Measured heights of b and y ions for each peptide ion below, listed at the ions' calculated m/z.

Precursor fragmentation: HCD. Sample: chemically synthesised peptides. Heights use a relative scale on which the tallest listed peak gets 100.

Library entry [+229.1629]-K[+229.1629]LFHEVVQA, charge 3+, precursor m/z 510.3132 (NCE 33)
  moz=557.345; height=100.00; annotation=b5(2+)
  moz=606.879; height=79.98; annotation=b6(2+)
  moz=656.413; height=36.01; annotation=b7(2+)
  moz=492.823; height=26.00; annotation=b4(2+)
  moz=218.114; height=9.00; annotation=y2
  moz=424.294; height=6.00; annotation=b3(2+)
  moz=317.182; height=3.00; annotation=y3
  moz=720.442; height=2.00; annotation=b8(2+)
  moz=350.760; height=1.00; annotation=b2(2+)
  moz=847.581; height=1.00; annotation=b3

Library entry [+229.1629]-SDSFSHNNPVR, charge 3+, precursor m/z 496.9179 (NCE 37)
  moz=599.326; height=100.00; annotation=y5
  moz=175.119; height=95.02; annotation=y1
  moz=371.240; height=70.02; annotation=y3
  moz=753.362; height=56.01; annotation=b5
  moz=485.283; height=47.00; annotation=y4
  moz=502.735; height=41.99; annotation=b7(2+)
  moz=559.757; height=40.99; annotation=b8(2+)
  moz=519.261; height=32.01; annotation=b3
  moz=666.330; height=31.01; annotation=b4
  moz=736.385; height=25.00; annotation=y6
  moz=368.696; height=18.01; annotation=y6(2+)
  moz=823.417; height=18.01; annotation=y7
  moz=445.714; height=12.00; annotation=b6(2+)

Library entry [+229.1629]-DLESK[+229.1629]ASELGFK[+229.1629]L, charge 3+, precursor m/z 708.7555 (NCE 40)
  moz=345.197; height=100.00; annotation=b1
  moz=659.866; height=60.55; annotation=b8(2+)
  moz=693.450; height=56.35; annotation=y4
  moz=587.324; height=54.93; annotation=b3
  moz=489.360; height=39.43; annotation=y2
  moz=806.534; height=35.21; annotation=y5
  moz=458.281; height=32.40; annotation=b2
  moz=744.919; height=30.98; annotation=b10(2+)
  moz=516.310; height=28.17; annotation=b5(2+)
  moz=1022.608; height=25.34; annotation=y7
  moz=636.428; height=21.13; annotation=y3
  moz=769.471; height=21.13; annotation=y10(2+)
  moz=551.829; height=18.31; annotation=b6(2+)
  moz=716.408; height=16.91; annotation=b9(2+)
  moz=674.356; height=15.49; annotation=b4
  moz=818.453; height=15.49; annotation=b11(2+)
  moz=890.535; height=15.49; annotation=y12(2+)
  moz=1093.646; height=14.09; annotation=y8
  moz=935.576; height=11.27; annotation=y6
  moz=1318.725; height=9.86; annotation=b8
  moz=833.993; height=8.45; annotation=y11(2+)
  moz=132.102; height=7.04; annotation=y1
  moz=1031.614; height=7.04; annotation=b5

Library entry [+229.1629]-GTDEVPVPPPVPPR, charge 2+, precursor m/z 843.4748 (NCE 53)
  moz=503.266; height=100.00; annotation=b3
  moz=632.309; height=60.01; annotation=b4
  moz=175.119; height=29.00; annotation=y1
  moz=731.377; height=18.01; annotation=b5
  moz=369.224; height=17.00; annotation=y3
  moz=287.192; height=15.00; annotation=b1
  moz=388.239; height=11.00; annotation=b2
  moz=272.172; height=9.00; annotation=y2
  moz=828.430; height=4.00; annotation=b6
  moz=565.346; height=3.00; annotation=y5
  moz=662.398; height=3.00; annotation=y6
  moz=759.451; height=2.00; annotation=y7
  moz=927.498; height=2.00; annotation=b7
  moz=468.293; height=1.00; annotation=y4

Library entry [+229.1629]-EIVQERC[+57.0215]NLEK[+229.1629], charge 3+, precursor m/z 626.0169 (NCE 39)
  moz=359.213; height=100.00; annotation=b1
  moz=376.276; height=95.02; annotation=y1
  moz=571.365; height=93.99; annotation=b3
  moz=472.297; height=89.01; annotation=b2
  moz=505.318; height=81.98; annotation=y2
  moz=699.424; height=54.00; annotation=b4
  moz=759.419; height=54.00; annotation=y10(2+)
  moz=524.792; height=46.00; annotation=y6(2+)
  moz=618.402; height=43.99; annotation=y3
  moz=750.888; height=33.01; annotation=b10(2+)
  moz=732.445; height=31.01; annotation=y4
  moz=828.466; height=31.01; annotation=b5
  moz=892.476; height=31.01; annotation=y5
  moz=702.877; height=29.00; annotation=y9(2+)
  moz=492.787; height=28.00; annotation=b6(2+)
  moz=629.824; height=18.01; annotation=b8(2+)
  moz=653.343; height=16.00; annotation=y8(2+)
  moz=686.366; height=11.00; annotation=b9(2+)
  moz=572.803; height=6.00; annotation=b7(2+)
  moz=589.313; height=4.00; annotation=y7(2+)

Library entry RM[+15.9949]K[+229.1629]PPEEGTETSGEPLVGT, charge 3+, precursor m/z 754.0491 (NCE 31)
  moz=887.928; height=100.00; annotation=b14(2+)
  moz=992.996; height=40.67; annotation=b16(2+)
  moz=823.406; height=11.87; annotation=b13(2+)
  moz=700.856; height=10.17; annotation=b10(2+)
  moz=794.896; height=10.17; annotation=b12(2+)
  moz=486.292; height=6.78; annotation=y5
  moz=751.380; height=6.78; annotation=b11(2+)
  moz=936.454; height=6.78; annotation=b15(2+)
  moz=979.002; height=6.78; annotation=y17(2+)
  moz=1042.530; height=6.78; annotation=b17(2+)
  moz=120.066; height=1.70; annotation=y1
  moz=177.087; height=1.70; annotation=y2
  moz=276.155; height=1.70; annotation=y3
  moz=492.779; height=1.70; annotation=b6(2+)

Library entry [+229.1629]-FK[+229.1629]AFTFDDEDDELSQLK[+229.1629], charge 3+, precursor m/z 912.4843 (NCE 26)
  moz=1016.501; height=100.00; annotation=b13(2+)
  moz=959.959; height=68.02; annotation=b12(2+)
  moz=895.438; height=58.98; annotation=b11(2+)
  moz=1180.589; height=54.00; annotation=b16(2+)
  moz=704.450; height=50.00; annotation=y4
  moz=837.924; height=43.99; annotation=b10(2+)
  moz=715.890; height=42.99; annotation=b8(2+)
  moz=658.376; height=36.01; annotation=b7(2+)
  moz=1124.047; height=31.01; annotation=b15(2+)
  moz=1060.017; height=30.00; annotation=b14(2+)
  moz=376.276; height=25.00; annotation=y1
  moz=617.418; height=23.00; annotation=y3
  moz=946.577; height=23.00; annotation=y6
  moz=1061.604; height=22.00; annotation=y7
  moz=780.411; height=20.00; annotation=b9(2+)
  moz=1420.700; height=20.00; annotation=y10
  moz=489.360; height=17.00; annotation=y2
  moz=817.534; height=17.00; annotation=y5
  moz=1176.631; height=14.00; annotation=y8
  moz=1305.674; height=14.00; annotation=y9
  moz=600.863; height=9.00; annotation=b6(2+)
  moz=1180.107; height=7.00; annotation=y16(2+)
  moz=1535.727; height=7.00; annotation=y11

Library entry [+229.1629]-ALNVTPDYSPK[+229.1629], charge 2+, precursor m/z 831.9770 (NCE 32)
  moz=473.328; height=100.00; annotation=y2
  moz=935.504; height=77.00; annotation=y6
  moz=728.450; height=66.99; annotation=b5
  moz=528.334; height=56.98; annotation=b3
  moz=723.424; height=56.01; annotation=y4
  moz=627.403; height=50.98; annotation=b4
  moz=301.207; height=42.99; annotation=b1
  moz=940.530; height=35.01; annotation=b7
  moz=1036.551; height=35.01; annotation=y7
  moz=414.291; height=30.00; annotation=b2
  moz=560.361; height=23.00; annotation=y3
  moz=1190.625; height=23.00; annotation=b9
  moz=1249.663; height=13.00; annotation=y9
  moz=376.276; height=11.00; annotation=y1
  moz=1135.620; height=10.00; annotation=y8
  moz=1103.593; height=9.00; annotation=b8
  moz=1362.747; height=9.00; annotation=y10
  moz=838.451; height=4.00; annotation=y5

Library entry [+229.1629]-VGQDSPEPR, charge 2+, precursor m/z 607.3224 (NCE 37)
  moz=272.172; height=100.00; annotation=y2
  moz=629.346; height=74.02; annotation=b4
  moz=585.299; height=66.99; annotation=y5
  moz=942.473; height=50.00; annotation=b7
  moz=716.378; height=24.00; annotation=b5
  moz=175.119; height=18.99; annotation=y1
  moz=885.406; height=18.01; annotation=y8
  moz=329.239; height=15.00; annotation=b1
  moz=514.319; height=8.00; annotation=b3
  moz=498.267; height=6.00; annotation=y4
  moz=386.260; height=5.00; annotation=b2
  moz=700.326; height=3.00; annotation=y6
  moz=813.430; height=3.00; annotation=b6
  moz=828.385; height=2.00; annotation=y7

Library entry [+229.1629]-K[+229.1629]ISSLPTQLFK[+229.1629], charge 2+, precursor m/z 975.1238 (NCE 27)
  moz=962.587; height=100.00; annotation=y6
  moz=987.660; height=79.98; annotation=b5
  moz=376.276; height=58.01; annotation=y1
  moz=587.428; height=45.00; annotation=b1
  moz=523.344; height=41.99; annotation=y2
  moz=700.512; height=33.01; annotation=b2
  moz=1249.735; height=31.01; annotation=y9
  moz=1362.819; height=28.00; annotation=y10
  moz=787.490; height=24.00; annotation=b10(2+)
  moz=636.428; height=23.00; annotation=y3
  moz=1426.903; height=23.00; annotation=b9
  moz=713.955; height=14.00; annotation=b9(2+)
  moz=874.576; height=14.00; annotation=b4
  moz=1573.972; height=14.00; annotation=b10
  moz=1313.819; height=13.00; annotation=b8
  moz=1075.671; height=12.00; annotation=y7
  moz=1185.761; height=10.00; annotation=b7
  moz=764.487; height=8.00; annotation=y4
  moz=1162.703; height=7.00; annotation=y8

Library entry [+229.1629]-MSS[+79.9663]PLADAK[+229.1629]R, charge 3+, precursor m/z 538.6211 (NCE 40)
  moz=302.211; height=100.00; annotation=y3(2+)
  moz=500.311; height=83.98; annotation=y7(2+)
  moz=175.119; height=37.99; annotation=y1
  moz=361.211; height=22.00; annotation=b1
  moz=359.724; height=11.00; annotation=y4(2+)
  moz=395.243; height=11.00; annotation=y5(2+)
  moz=448.243; height=9.00; annotation=b2
  moz=603.414; height=6.00; annotation=y3
  moz=789.478; height=4.00; annotation=y5
  moz=266.692; height=3.00; annotation=y2(2+)
  moz=451.785; height=2.00; annotation=y6(2+)
  moz=718.441; height=2.00; annotation=y4
  moz=902.562; height=2.00; annotation=y6

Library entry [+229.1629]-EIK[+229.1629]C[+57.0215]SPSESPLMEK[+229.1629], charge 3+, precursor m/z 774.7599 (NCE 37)
  moz=846.496; height=100.00; annotation=y5
  moz=695.376; height=95.02; annotation=b8(2+)
  moz=738.892; height=83.98; annotation=b9(2+)
  moz=636.359; height=75.00; annotation=y3
  moz=376.276; height=72.02; annotation=y1
  moz=505.318; height=56.98; annotation=y2
  moz=538.812; height=54.00; annotation=b5(2+)
  moz=933.528; height=49.00; annotation=y6
  moz=359.213; height=45.00; annotation=b1
  moz=843.960; height=38.99; annotation=b11(2+)
  moz=630.855; height=36.01; annotation=b7(2+)
  moz=1246.655; height=30.00; annotation=y9
  moz=749.443; height=26.00; annotation=y4
  moz=495.296; height=24.00; annotation=b4(2+)
  moz=472.297; height=16.00; annotation=b2
  moz=982.534; height=16.00; annotation=y13(2+)
  moz=1149.602; height=15.00; annotation=y8
  moz=1389.745; height=15.00; annotation=b8
  moz=423.751; height=14.00; annotation=y5(2+)
  moz=909.481; height=14.00; annotation=b12(2+)
  moz=1076.617; height=14.00; annotation=b5
  moz=787.418; height=13.00; annotation=b10(2+)
  moz=1062.570; height=13.00; annotation=y7
  moz=1476.777; height=11.00; annotation=b9
  moz=415.281; height=10.00; annotation=b3(2+)
  moz=1333.687; height=10.00; annotation=y10
  moz=829.555; height=9.00; annotation=b3
  moz=925.991; height=9.00; annotation=y12(2+)
  moz=974.002; height=9.00; annotation=b13(2+)
  moz=989.585; height=7.00; annotation=b4
  moz=1493.718; height=7.00; annotation=y11
  moz=1260.702; height=4.00; annotation=b7
  moz=587.339; height=3.00; annotation=b6(2+)

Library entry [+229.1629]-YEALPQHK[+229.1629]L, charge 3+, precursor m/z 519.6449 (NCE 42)
  moz=593.313; height=100.00; annotation=b3
  moz=522.276; height=74.02; annotation=b2
  moz=489.360; height=49.00; annotation=y2
  moz=706.397; height=42.99; annotation=b4
  moz=626.419; height=27.00; annotation=y3
  moz=393.234; height=16.00; annotation=b1
  moz=313.713; height=10.00; annotation=y3(2+)
  moz=851.530; height=6.00; annotation=y5
  moz=754.477; height=4.00; annotation=y4
  moz=426.269; height=3.00; annotation=y5(2+)
  moz=931.509; height=3.00; annotation=b6